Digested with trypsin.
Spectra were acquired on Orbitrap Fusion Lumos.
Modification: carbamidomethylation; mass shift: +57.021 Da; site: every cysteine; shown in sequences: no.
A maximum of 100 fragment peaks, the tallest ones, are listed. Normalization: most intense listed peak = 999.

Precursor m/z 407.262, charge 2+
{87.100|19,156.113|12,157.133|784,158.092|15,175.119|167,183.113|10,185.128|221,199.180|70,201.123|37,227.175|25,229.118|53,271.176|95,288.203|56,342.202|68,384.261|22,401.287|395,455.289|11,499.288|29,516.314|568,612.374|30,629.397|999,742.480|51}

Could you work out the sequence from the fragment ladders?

The neutral mass calculated from the precursor m/z 407.262 and charge 2+ is 812.509 Da.

y ladder as read from the C-terminus, with water plus a proton (19.018) as the base:
y1 175.119: +156.101 = R
y2 288.203: +113.084 = L/I
y3 401.287: +113.084 = L/I
y4 516.314: +115.027 = D
y5 629.397: +113.083 = L/I
y6 742.480: +113.083 = L/I
From the last y ion to the whole peptide (MH+): 71.04 = A

Match = ALLDIIR, mass (calc.) = 812.512 Da. These steps cannot tell L from I.

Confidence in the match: high
Peaks accounted for:
| m/z | ion |
|---|---|
| 629.40 | y5 |
| 157.13 | a2 |
| 516.31 | y4 |
| 401.29 | y3 |
| 185.13 | b2 |
| 175.12 | y1 |
| 271.18 | y2-17 |
| 199.18 | int. LL-28 |
| 342.20 | int. LLD |
| 288.20 | y2 |
| 229.12 | int. LD |
| 742.48 | y6 |
| 201.12 | int. LD-28 |
| 612.37 | y5-17 |
| 499.29 | y4-17 |
| 227.18 | int. LL |
| 384.26 | y3-17 |
| 158.09 | y1-17 |
| 455.29 | int. LLDI |